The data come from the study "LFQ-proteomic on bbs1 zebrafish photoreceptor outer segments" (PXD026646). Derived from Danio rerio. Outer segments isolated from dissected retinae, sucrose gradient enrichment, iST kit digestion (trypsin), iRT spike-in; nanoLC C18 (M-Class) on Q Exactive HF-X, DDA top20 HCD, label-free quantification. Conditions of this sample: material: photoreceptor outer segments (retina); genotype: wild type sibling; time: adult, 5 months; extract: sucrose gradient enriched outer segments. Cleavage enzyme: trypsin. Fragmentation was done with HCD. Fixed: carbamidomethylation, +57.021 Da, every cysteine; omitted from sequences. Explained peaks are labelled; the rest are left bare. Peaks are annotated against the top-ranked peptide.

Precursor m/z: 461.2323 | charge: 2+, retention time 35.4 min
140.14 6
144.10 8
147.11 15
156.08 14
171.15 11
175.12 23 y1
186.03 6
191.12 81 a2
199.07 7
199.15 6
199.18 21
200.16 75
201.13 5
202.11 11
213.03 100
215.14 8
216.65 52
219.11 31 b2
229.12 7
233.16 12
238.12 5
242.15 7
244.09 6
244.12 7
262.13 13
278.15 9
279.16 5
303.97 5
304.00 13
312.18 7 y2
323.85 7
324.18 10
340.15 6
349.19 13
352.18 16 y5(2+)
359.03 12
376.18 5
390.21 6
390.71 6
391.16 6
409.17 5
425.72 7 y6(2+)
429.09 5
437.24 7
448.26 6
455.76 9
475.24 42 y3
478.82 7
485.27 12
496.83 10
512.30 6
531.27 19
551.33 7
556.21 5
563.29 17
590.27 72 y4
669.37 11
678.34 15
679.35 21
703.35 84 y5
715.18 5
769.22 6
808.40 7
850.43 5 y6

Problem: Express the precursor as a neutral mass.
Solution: Subtract 1.00728 from the m/z and multiply the result by 2: 920.450 Da.

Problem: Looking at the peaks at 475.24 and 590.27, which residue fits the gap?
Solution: The peaks are 115.03 apart, matching aspartate (D) with residue mass 115.03.

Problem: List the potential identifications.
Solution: AFLDYHR
Est. probability: 99%
Competing matches: none in contention

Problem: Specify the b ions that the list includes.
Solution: b2.